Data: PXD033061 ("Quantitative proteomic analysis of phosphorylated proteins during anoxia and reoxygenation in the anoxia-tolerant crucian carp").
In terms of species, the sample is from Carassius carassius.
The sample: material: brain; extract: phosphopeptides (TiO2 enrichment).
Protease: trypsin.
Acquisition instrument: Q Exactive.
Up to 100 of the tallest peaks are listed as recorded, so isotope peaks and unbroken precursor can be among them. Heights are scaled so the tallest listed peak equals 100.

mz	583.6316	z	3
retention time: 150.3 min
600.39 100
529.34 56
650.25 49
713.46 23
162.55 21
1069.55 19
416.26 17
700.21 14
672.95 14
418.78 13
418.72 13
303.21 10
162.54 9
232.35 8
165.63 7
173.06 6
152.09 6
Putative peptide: DGASDFGSLGELALLQR
Match probability: 90%
Runners-up: n/a
Molecular formula: C75H121N21O27
Share of listed intensity explained: 67%
Cleavages seen: 7 of 16
Order taken from the database: D1-G2, A3-G7, S8-E11, Q16-R17
Peaks accounted for: 152.09: y2²⁺ | 173.06: b2 | 416.26: y3 | 529.34: y4 | 600.39: y5 | 650.25: b7 | 713.46: y6